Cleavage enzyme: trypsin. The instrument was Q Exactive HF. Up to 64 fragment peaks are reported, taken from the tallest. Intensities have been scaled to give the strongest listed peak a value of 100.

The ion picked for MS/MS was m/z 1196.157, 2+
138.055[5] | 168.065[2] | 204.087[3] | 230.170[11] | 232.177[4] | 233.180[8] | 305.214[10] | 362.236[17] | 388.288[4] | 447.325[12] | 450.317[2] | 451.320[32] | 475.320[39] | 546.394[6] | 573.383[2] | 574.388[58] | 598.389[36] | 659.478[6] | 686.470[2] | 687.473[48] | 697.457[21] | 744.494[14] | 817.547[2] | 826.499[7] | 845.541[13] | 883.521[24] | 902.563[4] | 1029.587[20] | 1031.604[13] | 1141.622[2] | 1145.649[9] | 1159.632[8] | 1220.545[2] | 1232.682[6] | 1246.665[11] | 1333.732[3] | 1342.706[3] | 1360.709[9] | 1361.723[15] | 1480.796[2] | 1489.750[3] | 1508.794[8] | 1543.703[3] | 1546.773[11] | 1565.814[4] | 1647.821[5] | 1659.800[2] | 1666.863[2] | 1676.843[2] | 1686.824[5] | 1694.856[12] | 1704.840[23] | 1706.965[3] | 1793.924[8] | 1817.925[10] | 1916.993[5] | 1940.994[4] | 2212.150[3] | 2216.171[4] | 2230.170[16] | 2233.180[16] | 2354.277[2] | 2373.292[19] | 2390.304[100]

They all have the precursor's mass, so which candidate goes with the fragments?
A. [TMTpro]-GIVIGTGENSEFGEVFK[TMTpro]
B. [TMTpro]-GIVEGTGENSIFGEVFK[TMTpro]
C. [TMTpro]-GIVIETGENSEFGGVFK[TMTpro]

Final answer: A, [TMTpro]-GIVIGTGENSEFGEVFK[TMTpro].

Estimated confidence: 99%
Explained peaks:
- 451.320: y1
- 598.389: y2
- 697.457: y3
- 826.499: y4
- 883.521: y5
- 1159.632: y7
- 1246.665: y8
- 1360.709: y9
- 1489.750: y10
- 1546.773: y11
- 1647.821: y12
- 1704.840: y13
- 1817.925: y14
- 1916.993: y15
- 362.236: b1
- 475.320: b2
- 574.388: b3
- 687.473: b4
- 744.494: b5
- 845.541: b6
- 902.563: b7
- 1031.604: b8
- 1145.649: b9
- 1232.682: b10
- 1361.723: b11
- 1508.794: b12
- 1565.814: b13
- 1694.856: b14
- 1793.924: b15
- 1940.994: b16
- 1141.622: y7-H2O
- 1342.706: y9-H2O
- 1686.824: y13-H2O
- 1676.843: b14-H2O
- 447.325: a2
- 546.394: a3
- 659.478: a4
- 817.547: a6
- 1333.732: a11
- 1480.796: a12
- 1666.863: a14
- 305.214: cleaved tag